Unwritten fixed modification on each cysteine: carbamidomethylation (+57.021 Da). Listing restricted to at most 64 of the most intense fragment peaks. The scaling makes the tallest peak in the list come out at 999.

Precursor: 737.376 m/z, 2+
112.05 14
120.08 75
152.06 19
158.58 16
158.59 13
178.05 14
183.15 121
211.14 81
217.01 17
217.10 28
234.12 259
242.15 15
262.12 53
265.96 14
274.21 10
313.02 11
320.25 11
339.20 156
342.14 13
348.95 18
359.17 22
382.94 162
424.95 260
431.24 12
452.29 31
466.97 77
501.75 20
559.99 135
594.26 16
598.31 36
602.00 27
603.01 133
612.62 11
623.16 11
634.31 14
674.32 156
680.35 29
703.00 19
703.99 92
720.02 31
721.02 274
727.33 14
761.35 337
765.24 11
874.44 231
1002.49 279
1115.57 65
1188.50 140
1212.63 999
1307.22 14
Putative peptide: NFPIQLSGGEQQR
P(correct): 99%
Mods: none
Theoretical neutral mass: 1472.7372 Da
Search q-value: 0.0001
Protein: Cell division ATP-binding protein FtsE (ftsE, P0A9R9)
Protein positions: 133-145
Organism: Escherichia coli
Precursor neutral mass: 1472.737 Da
Peak annotations: 1212.63 is y11; 761.35 is y7; 1002.49 is y9; 234.12 is a2; 874.44 is y8; 339.20 is int(PIQ); 674.32 is y6; 183.15 is int(PI-CO); 211.14 is int(PI); 120.08 is immonium F; 1115.57 is y10; 262.12 is b2; 598.31 is y11-NH3²⁺; 452.29 is int(PIQL); 680.35 is y12²⁺; 359.17 is b3; 501.75 is y9²⁺; 242.15 is int(IQ); 342.14 is b3-NH3; 431.24 is y3

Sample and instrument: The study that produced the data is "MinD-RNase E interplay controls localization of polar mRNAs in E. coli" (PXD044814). Biological source: Escherichia coli. Conditions of this sample: strain: chi1488 (minicell-producing); material: minicells (cell poles); extract: anti-GFP pull-down of MS2-GFP-bound RNA, on-bead tryptic digest. Protein cleavage by trypsin. Instrument | Q Exactive Plus. Processing: isotope clusters collapsed and converted to charge 1; other peaks left as measured.